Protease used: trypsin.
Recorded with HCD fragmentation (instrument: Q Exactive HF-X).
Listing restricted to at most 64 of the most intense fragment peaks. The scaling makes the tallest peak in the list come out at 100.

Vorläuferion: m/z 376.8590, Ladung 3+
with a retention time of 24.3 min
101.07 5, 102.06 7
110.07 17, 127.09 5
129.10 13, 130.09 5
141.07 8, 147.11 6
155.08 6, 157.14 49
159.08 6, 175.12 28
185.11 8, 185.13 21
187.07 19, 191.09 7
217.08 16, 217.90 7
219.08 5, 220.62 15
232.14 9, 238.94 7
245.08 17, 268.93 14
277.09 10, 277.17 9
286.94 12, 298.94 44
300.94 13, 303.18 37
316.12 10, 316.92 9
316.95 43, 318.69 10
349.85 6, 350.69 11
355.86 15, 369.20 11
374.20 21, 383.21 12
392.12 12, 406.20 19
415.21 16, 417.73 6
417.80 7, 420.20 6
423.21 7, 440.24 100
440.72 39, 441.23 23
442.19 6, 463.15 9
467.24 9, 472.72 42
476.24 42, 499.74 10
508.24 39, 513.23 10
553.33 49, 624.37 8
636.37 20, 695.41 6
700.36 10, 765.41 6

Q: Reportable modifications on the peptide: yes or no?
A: Yes, it carries oxidation on M5.

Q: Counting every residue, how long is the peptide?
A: Number of residues: 9.

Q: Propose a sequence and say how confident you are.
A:
- LADEM(ox)IHQR: confident, 99%

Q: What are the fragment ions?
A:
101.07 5 imm Q, 102.06 7 imm E
110.07 17 imm H, 127.09 5 ?
129.10 13 ?, 130.09 5 ?
141.07 8 ?, 147.11 6 ?
155.08 6 ?, 157.14 49 a2
159.08 6 internal AD-CO, 175.12 28 y1
185.11 8 ?, 185.13 21 b2
187.07 19 internal AD, 191.09 7 ?
217.08 16 internal DE-CO, 217.90 7 ?
219.08 5 ?, 220.62 15 y3(2+)
232.14 9 ?, 238.94 7 ?
245.08 17 internal DE, 268.93 14 ?
277.09 10 internal EM(ox), 277.17 9 y4(2+)
286.94 12 ?, 298.94 44 ?
300.94 13 ?, 303.18 37 y2
316.12 10 internal ADE, 316.92 9 ?
316.95 43 ?, 318.69 10 y5-CH4SO(2+)
349.85 6 ?, 350.69 11 y5(2+)
355.86 15 ?, 369.20 11 ?
374.20 21 ?, 383.21 12 y6-CH4SO(2+)
392.12 12 internal DEM(ox), 406.20 19 y6-H2O(2+)
415.21 16 y6(2+), 417.73 6 ?
417.80 7 ?, 420.20 6 ?
423.21 7 y3-NH3, 440.24 100 y3
440.72 39 y7-CH4SO(2+), 441.23 23 ?
442.19 6 ?, 463.15 9 internal ADEM(ox)
467.24 9 ?, 472.72 42 y7(2+)
476.24 42 y8-CH4SO(2+), 499.74 10 ?
508.24 39 y8(2+), 513.23 10 ?
553.33 49 y4, 624.37 8 ?
636.37 20 y5-CH4SO, 695.41 6 ?
700.36 10 y5, 765.41 6 y6-CH4SO

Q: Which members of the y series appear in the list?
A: y1, y2, y3, y4, y5, y6, y7 and y8.